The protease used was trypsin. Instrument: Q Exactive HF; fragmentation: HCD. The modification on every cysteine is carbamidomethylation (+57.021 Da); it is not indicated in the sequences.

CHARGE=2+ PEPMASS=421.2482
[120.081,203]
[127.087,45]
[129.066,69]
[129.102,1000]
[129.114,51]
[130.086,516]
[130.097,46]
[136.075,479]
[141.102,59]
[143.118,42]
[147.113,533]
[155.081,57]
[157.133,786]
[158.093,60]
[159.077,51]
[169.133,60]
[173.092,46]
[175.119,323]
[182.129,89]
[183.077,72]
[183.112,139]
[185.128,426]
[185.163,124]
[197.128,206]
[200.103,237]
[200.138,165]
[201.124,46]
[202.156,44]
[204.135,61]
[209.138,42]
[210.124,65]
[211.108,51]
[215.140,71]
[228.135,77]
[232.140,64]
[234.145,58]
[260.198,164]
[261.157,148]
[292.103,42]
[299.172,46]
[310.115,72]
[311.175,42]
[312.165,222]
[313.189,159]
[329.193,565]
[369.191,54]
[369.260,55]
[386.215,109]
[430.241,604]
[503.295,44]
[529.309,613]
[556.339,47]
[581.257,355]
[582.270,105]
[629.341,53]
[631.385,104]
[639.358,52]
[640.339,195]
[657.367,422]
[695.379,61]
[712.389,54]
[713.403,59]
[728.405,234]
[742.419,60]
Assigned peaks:
  127.087 int PG-CO
  129.114 Imm-R
  155.081 int PG
  157.133 a_2
  158.093 y_1-NH3
  175.119 y_1
  183.112 int VT-H2O
  185.128 b_2
  200.103 int AQ
  200.138 int QV-CO
  201.124 int VT
  228.135 int QV
  232.140 y_2
  299.172 int AQV
  312.165 y_3-NH3
  313.189 b_3
  329.193 y_3
  430.241 y_4
  529.309 y_5
  639.358 y_6-H2O
  640.339 y_6-NH3
  657.367 y_6
  728.405 y_7
Sequence: LAQVTPGR [99%]
Modifications: none
Calculated mass: 840.4818 Da
Precursor error: +0.1 ppm
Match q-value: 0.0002
Precursor neutral mass: 840.482 Da